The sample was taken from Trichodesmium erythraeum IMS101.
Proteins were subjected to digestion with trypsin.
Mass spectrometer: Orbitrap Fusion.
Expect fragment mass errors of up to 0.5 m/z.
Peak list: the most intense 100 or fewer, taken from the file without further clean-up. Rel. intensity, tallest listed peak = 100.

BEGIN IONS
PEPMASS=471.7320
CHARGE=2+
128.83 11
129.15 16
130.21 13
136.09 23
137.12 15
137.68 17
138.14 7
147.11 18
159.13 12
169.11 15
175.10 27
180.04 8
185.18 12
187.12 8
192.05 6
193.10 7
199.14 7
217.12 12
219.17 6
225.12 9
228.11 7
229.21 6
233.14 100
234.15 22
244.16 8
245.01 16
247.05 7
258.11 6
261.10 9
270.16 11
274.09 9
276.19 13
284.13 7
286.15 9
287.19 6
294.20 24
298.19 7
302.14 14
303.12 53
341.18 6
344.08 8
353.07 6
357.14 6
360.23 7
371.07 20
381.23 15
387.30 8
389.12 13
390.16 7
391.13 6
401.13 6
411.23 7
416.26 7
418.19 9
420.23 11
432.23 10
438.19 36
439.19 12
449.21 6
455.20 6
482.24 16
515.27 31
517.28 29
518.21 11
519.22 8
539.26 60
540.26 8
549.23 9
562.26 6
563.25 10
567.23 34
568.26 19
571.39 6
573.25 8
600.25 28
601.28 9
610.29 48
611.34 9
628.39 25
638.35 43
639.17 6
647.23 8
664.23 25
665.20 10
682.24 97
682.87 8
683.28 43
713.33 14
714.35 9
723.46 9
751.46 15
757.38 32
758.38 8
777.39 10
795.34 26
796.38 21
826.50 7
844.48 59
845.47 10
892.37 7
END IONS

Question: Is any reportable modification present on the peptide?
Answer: The answer is no.

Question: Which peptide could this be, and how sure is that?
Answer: FIDEGSFK
Confidence: confident, 99%

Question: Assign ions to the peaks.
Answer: y1 147.11; y2 294.20; y3 381.23; y4 438.19; y5 567.23; y5++ 284.13; y6 682.24; y7 795.34; b2 261.10; b5 562.26; y5-H2O 549.23; y6-H2O 664.23; y7-H2O 777.39; a2 233.14; y4 iso1 439.19

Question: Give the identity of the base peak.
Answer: m/z 233.14 is assigned as a2, that is, the first 2 residues (FI), charge 1+, minus CO.

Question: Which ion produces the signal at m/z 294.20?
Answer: The peak at m/z 294.20 is y2: the last 2 residues (FK), charge 1+.

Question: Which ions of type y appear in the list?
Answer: y1, y2, y3, y4, y5, y6 and y7.

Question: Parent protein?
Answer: Glycosyl transferase, group 1 (Tery_1099, Q116W0), residues 53 to 60.